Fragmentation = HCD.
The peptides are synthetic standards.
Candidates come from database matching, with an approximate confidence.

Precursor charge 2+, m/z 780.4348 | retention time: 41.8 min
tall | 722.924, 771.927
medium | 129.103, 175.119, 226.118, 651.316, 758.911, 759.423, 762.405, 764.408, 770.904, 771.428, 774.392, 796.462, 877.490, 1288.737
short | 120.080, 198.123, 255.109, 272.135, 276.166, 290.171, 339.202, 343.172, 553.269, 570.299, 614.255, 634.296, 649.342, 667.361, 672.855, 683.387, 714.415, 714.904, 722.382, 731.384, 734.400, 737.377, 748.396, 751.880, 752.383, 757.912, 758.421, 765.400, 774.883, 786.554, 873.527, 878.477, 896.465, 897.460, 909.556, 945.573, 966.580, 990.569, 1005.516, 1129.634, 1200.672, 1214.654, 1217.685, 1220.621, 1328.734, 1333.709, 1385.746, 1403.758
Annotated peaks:
ion	m/z
y1 +R	175.119
y6	651.316
y7 +L	764.408
y8 +L	877.490
y9 +L	990.569
y11 +NL	1217.685
y12 +A	1288.737
y13++ +R	722.924
b2 +DR	272.135
b3 +A	343.172
b5 +NL	570.299
b6 +L	683.387
b7 +L	796.462
b8 +L	909.556
b9 +G	966.580
b10 +Y	1129.634
b11 +A	1200.672
b12 +Q	1328.734
b13 +G	1385.746
y6-NH3	634.296
y13-NH3++	714.415
b2-NH3	255.109
b5-NH3	553.269
p-H2O++	771.428
p-NH3++	771.927
Peptide: DRANLLLLGYAQGR [0.99]
Modified residues: none; Chemical formula: C68H114N22O20; Calculated monoisotopic mass: 1558.8580 Da